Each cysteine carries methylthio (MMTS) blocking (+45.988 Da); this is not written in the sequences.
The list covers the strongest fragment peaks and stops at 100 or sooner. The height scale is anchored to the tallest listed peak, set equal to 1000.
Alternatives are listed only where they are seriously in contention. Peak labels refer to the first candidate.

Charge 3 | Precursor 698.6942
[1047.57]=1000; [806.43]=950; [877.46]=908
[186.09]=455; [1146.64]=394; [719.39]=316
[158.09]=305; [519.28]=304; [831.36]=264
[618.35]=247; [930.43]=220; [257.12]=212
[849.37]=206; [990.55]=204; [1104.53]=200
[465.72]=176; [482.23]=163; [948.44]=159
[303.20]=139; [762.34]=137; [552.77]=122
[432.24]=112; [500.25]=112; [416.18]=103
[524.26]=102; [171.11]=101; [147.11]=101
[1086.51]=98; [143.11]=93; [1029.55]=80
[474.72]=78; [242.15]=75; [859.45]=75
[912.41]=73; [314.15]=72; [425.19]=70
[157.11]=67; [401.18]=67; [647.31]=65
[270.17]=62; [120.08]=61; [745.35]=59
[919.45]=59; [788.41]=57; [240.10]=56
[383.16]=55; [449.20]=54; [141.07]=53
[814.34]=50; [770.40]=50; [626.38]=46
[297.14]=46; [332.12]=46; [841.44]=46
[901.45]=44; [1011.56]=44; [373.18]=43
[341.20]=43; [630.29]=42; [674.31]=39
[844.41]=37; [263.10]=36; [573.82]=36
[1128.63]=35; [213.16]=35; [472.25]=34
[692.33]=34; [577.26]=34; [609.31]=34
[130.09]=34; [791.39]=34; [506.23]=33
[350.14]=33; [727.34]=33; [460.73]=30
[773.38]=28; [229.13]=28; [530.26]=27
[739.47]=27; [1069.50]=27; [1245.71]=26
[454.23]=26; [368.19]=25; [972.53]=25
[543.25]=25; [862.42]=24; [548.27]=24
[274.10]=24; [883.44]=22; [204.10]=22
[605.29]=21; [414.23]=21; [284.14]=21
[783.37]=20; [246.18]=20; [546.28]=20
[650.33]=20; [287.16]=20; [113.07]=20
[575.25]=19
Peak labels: 120.08 immonium F, 158.09 a2, 171.11 int GL, 186.09 b2, 229.13 a3, 246.18 y2, 257.12 b3, 263.10 int FD, 274.10 int SEG, 303.20 y3, 314.15 b4, 383.16 b5-H2O, 401.18 b5, 414.23 y4-H2O, 432.24 y4, 449.20 int SVFD, 472.25 a6, 482.23 b6-H2O, 500.25 b6, 519.28 y5, 573.82 y12++, 618.35 y6, 630.29 b7-NH3, 647.31 b7, 719.39 y7, 762.34 b8, 788.41 y8-H2O, 806.43 y8, 831.36 b9-H2O, 849.37 b9, 859.45 y9-H2O, 877.46 y9, 930.43 b10-H2O, 948.44 b10, 972.53 y10-H2O, 990.55 y10, 1029.55 y11-H2O, 1047.57 y11, 1086.51 b12-H2O, 1104.53 b12, 1128.63 y12-H2O, 1146.64 y12, 1245.71 y13
Candidate sequences:
1. NAAGSVFDSVVGLASTVSEGVK (confident, 99%)
PTMs: none | Elemental formula: C90H148N24O33 | Monoisotopic mass: 2093.0641 Da | Mass error: -1.6 ppm | Cleavages seen: 19 of 21 | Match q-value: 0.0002 | Residues the ladder does not order: N1-A2, V21-K22

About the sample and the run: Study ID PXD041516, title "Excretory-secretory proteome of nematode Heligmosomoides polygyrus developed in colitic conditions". Origin (species): Heligmosomoides polygyrus bakeri. Sample details: material: excretory-secretory products; time: L4 stage (6 days post infection). Digestion enzyme: trypsin. The data come from LTQ Orbitrap Elite.